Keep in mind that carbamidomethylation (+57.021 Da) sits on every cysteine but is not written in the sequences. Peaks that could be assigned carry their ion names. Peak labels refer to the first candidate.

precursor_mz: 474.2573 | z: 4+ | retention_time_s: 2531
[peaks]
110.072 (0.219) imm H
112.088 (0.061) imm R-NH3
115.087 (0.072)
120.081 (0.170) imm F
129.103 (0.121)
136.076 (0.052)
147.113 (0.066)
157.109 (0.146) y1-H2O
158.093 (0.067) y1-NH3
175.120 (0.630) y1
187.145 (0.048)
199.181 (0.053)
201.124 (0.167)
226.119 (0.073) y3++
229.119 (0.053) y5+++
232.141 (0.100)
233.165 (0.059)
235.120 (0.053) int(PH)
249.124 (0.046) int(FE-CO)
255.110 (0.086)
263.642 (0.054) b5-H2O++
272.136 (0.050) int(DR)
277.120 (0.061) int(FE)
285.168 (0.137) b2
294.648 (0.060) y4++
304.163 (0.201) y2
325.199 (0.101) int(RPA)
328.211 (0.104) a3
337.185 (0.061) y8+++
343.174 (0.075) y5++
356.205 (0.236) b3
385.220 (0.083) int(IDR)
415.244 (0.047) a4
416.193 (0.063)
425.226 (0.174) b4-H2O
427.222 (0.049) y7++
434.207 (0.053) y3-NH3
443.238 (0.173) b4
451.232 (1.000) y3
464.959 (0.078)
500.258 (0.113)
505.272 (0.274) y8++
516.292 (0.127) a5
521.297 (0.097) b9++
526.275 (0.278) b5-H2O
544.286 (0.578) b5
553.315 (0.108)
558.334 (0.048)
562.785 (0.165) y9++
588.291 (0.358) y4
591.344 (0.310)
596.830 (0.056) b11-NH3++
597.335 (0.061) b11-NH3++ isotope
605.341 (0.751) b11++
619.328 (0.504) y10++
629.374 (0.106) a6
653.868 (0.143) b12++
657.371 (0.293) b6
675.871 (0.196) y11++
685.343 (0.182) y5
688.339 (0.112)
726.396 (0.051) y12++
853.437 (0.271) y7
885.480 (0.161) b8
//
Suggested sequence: RQASTLIDRPAPHFER (prob. 0.99)
Mods: none | Chemical formula: C82H132N28O24 | Precursor error: +1.7 ppm | Matched intensity: 84% | Bonds covered: 13 of 15 | From protein: Band 4.1-like protein 2 (EPB41L2, O43491) | Position in protein: 526-541 | Taxon: Homo sapiens | Order taken from the database: R1-Q2, P10-A11

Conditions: In terms of species, the sample is from Homo sapiens. Fragmented using HCD.